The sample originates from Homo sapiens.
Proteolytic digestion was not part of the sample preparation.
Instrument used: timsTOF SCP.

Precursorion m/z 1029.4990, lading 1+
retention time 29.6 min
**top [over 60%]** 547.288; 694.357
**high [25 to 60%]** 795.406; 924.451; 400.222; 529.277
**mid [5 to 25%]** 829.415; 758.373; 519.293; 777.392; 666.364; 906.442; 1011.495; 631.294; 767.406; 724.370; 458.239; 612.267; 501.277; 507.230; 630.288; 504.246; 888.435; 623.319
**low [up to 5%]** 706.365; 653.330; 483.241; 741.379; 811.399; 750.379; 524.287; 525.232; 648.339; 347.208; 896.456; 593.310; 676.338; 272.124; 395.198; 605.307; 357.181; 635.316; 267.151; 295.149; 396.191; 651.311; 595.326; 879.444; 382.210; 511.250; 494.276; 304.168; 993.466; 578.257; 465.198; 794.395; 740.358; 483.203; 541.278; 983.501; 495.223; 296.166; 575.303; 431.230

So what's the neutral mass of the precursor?
Take the m/z, subtract 1.00728, multiply what remains by 1, and you get 1028.492 Da.

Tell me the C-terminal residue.
S (serine).

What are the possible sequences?
AEAKFFTES
ID confidence: 0.99

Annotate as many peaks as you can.
int(FF-CO) = 267.15; b3 = 272.12; int(FF) = 295.15; int(AKF) = 347.21; b4-H2O = 382.21; int(FFT) = 396.19; b4 = 400.22; y4-H2O = 465.20; y4 = 483.20; int(AKFF) = 494.28; a5 = 519.29; int(KFFT) = 524.29; int(FFTE) = 525.23; b5-H2O = 529.28; b5 = 547.29; y5-H2O = 612.27; y5 = 630.29; a6 = 666.36; b6-H2O = 676.34; b6 = 694.36; y6-H2O = 740.36; y6 = 758.37; a7 = 767.41; b7-H2O = 777.39; b7 = 795.41; y7-H2O = 811.40; y7 = 829.42; a8 = 896.46; b8-H2O = 906.44; b8 = 924.45; p-H2O = 1011.50

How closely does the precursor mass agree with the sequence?
Theoretical m/z 1029.4888; mass error +10.0 ppm.

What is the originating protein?
Staphylococcal nuclease domain-containing protein 1 (SND1, Q7KZF4), residues 246 to 254.